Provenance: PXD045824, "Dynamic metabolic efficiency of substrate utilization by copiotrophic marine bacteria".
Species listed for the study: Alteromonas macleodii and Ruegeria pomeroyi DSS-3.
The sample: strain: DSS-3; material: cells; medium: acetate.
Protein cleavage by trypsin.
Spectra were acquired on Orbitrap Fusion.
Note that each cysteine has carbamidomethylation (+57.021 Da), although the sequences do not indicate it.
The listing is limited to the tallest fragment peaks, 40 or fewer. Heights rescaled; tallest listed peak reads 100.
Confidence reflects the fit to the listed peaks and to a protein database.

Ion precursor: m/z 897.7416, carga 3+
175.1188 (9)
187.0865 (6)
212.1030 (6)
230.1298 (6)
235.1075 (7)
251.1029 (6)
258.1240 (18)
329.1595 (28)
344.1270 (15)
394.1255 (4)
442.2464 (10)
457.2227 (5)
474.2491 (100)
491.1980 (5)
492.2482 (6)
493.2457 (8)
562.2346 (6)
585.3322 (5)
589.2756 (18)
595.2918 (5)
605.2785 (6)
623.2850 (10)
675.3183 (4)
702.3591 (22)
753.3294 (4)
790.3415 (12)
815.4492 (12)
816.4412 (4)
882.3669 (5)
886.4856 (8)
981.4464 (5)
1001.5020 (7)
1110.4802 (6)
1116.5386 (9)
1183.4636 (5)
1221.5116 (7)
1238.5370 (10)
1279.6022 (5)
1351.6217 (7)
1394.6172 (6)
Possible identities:
  YAMTGVPMDFALDYDDALIDPAMR (prob. 99%)
Modifications: none
Mass error: -1.4 ppm
Intensity explained: 63%
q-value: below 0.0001
Order not fixed by the main ion series: Y1-A2, M3-V6, P7-L12, P21-M23
Marked peaks: 474.2491 = y4 | 702.3591 = y6 | 589.2756 = y5 | 344.1270 = int. PMD | 815.4492 = y7 | 623.2850 = b6 | 1116.5386 = y10 | 175.1188 = y1 | 886.4856 = y8 | 235.1075 = b2 | 1001.5020 = y9 | 562.2346 = int. PMDFA | 605.2785 = b6-H2O | 492.2482 = y9-H2O(2+) | 1394.6172 = y12 | 457.2227 = y4-NH3 | 491.1980 = int. PMDF | 595.2918 = a6 | 1279.6022 = y11 | 394.1255 = int. DYD | 675.3183 = int. PMDFAL
Probably mixed in: AWALIQEVEEMGGMTK, charge 2, m/z 896.93; its peaks: 258.1240 = b2 | 329.1595 = b3 | 442.2464 = b4 | 493.2457 = y5 | 753.3294 = y7 | 882.3669 = y8 | 1110.4802 = y10 | 1238.5370 = y11 | 1351.6217 = y12